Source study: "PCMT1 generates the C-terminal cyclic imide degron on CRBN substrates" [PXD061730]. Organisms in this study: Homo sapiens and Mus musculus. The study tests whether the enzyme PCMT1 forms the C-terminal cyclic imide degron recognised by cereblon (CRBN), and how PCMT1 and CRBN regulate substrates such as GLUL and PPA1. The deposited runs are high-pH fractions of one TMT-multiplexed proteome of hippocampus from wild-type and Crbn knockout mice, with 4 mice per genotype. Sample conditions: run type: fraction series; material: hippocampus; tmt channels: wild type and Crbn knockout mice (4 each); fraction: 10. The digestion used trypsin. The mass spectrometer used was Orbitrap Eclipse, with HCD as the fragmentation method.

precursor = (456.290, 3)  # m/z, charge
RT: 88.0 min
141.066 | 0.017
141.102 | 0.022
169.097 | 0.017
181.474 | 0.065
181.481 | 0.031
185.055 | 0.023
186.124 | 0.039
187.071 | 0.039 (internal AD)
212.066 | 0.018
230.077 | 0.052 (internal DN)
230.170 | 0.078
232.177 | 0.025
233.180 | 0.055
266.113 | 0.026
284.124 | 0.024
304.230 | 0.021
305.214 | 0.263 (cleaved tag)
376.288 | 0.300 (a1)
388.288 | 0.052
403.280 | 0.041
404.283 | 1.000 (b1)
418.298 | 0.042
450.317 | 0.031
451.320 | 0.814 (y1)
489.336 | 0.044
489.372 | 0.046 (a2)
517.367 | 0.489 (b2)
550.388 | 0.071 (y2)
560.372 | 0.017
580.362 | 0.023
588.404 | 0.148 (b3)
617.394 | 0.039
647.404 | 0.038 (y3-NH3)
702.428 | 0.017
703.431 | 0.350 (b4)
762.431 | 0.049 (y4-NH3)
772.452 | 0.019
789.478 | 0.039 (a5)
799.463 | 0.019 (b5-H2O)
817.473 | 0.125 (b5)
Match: (tmtpro)-VIADNVK(tmtpro)
Assignment confidence: 0.99
Mods: a TMTpro tag on the N-terminus and a TMTpro tag on K7; Chemical formula: C49[13C]14H109N11[15N]4O17; Theoretical neutral mass: 1365.8477 Da; Bonds covered: 6 of 6; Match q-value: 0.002; Order not shown by the fragments: none